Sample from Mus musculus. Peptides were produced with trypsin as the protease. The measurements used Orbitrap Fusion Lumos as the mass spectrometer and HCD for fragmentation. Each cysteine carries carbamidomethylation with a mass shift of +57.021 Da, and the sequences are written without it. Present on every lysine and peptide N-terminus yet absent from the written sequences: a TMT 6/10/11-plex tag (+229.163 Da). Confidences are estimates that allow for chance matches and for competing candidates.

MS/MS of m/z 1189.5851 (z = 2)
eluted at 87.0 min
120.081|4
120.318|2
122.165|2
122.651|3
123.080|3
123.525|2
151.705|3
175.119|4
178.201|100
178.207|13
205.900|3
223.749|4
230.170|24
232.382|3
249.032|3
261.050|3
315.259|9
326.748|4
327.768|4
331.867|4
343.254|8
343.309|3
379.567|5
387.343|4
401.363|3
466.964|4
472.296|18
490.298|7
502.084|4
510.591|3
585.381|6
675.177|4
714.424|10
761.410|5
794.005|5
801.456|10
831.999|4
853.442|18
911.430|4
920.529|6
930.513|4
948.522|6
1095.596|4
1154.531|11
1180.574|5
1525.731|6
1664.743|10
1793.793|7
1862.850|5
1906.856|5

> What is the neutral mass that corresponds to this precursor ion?
2377.156 Da, i.e. (m/z − 1.00728) × 2.

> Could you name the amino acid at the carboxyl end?
Residue: arginine (R).

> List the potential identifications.
IEIESFFEGEDFSETLTR (almost certain)

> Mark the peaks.
230.170 intact tag
853.442 y7
472.296 b2
1154.531 y10
801.456 b5
714.424 b4
1664.743 y14
315.259 a1
343.254 b1
490.298 y4
1793.793 y15
948.522 b6
1525.731 b11
920.529 a6
585.381 b3
1906.856 y16
1180.574 parent-18^2+
1095.596 b7
930.513 b6-18
120.081 imm. F
175.119 y1

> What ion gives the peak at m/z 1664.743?
Ion y14 is the peak at m/z 1664.743: the last 14 residues (SFFEGEDFSETLTR), charge 1+.

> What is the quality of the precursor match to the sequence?
Theoretical m/z 1189.5837; mass error +1.2 ppm.

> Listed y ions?
y1, y4, y7, y10, y14, y15 and y16.

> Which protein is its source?
Endoplasmic reticulum chaperone BiP (Hspa5, P20029), residues 308 to 325.